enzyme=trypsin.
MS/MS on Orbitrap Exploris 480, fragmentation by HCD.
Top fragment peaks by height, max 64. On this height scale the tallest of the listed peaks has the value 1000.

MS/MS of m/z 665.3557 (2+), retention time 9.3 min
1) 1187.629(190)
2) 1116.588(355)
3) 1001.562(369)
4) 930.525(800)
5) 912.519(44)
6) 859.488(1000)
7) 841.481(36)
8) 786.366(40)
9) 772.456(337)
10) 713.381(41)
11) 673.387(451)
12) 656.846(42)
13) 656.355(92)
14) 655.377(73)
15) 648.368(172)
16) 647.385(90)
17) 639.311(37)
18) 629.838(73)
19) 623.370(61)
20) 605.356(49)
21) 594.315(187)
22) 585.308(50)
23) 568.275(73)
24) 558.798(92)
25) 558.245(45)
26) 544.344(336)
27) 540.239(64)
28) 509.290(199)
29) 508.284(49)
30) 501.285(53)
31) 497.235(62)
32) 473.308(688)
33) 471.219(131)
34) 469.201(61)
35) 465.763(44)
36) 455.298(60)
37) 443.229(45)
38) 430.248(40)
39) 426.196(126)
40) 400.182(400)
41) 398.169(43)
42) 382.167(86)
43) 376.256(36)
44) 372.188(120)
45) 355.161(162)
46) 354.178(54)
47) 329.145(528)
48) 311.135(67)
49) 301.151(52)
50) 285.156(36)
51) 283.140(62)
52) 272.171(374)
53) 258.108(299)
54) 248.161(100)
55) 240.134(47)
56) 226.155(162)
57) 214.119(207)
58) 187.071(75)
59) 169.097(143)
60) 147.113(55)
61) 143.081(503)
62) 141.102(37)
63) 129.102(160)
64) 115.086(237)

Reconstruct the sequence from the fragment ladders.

Since the precursor at m/z 665.3557 has charge 2+, its neutral mass is 1328.697 Da.

In the y series, reading runs from the C-terminus and begins at water plus a proton (19.018):
y1 147.113: +128.095 = K
y2 248.161: +101.048 = T
y3 376.256: +128.095 = K
y4 473.308: +97.052 = P
y5 544.344: +71.036 = A
y6 673.387: +129.043 = E
y7 772.456: +99.069 = V
y8 859.488: +87.032 = S
y9 930.525: +71.037 = A
y10 1001.562: +71.037 = A
y11 1116.588: +115.026 = D
y12 1187.629: +71.041 = A
Taking the last y ion from MH+ leaves 142.08 = a gap consistent with A + A

b ladder, read from the N-terminal end, beginning with a proton (1.007):
b2 143.081: +142.074 = a gap consistent with A + A
b3 214.119: +71.038 = A
b4 329.145: +115.026 = D
b5 400.182: +71.037 = A
b6 471.219: +71.037 = A
b7 558.245: +87.026 = S
b9 786.366: +228.121 = possibly D + L/I, or E + V

Reading, N- to C-terminus: {142.074}ADAASVEAPKTK (unresolved stretches are given as masses).

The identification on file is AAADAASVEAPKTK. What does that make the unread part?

142.074 = AA (calculated 142.074)
Its calculated mass is 1328.694 Da, and the precursor gives 1328.697.

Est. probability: 99%
Identified fragments: 115.086 (a2+); 129.102 (y1-H2O+); 141.102 (int. AP-CO); 143.081 (b2+); 147.113 (y1+); 169.097 (int. AP); 187.071 (int. AD); 214.119 (b3+); 226.155 (int. PK); 248.161 (y2+); 258.108 (int. AAD); 301.151 (a4+); 311.135 (b4-H2O+); 329.145 (b4+); 372.188 (a5+); 376.256 (y3+); 382.167 (b5-H2O+); 400.182 (b5+); 430.248 (y8++); 455.298 (y4-H2O+); 465.763 (y9++); 471.219 (b6+); 473.308 (y4+); 501.285 (y10++); 540.239 (b7-H2O+); 544.344 (y5+); 558.245 (b7+); 558.798 (y11++); 585.308 (y12-H2O++); 594.315 (y12++); 629.838 (y13++); 639.311 (b8-H2O+); 655.377 (y6-H2O+); 656.846 (p-NH3++); 673.387 (y6+); 772.456 (y7+); 786.366 (b9+); 841.481 (y8-H2O+); 859.488 (y8+); 912.519 (y9-H2O+); 930.525 (y9+); 1001.562 (y10+); 1116.588 (y11+); 1187.629 (y12+)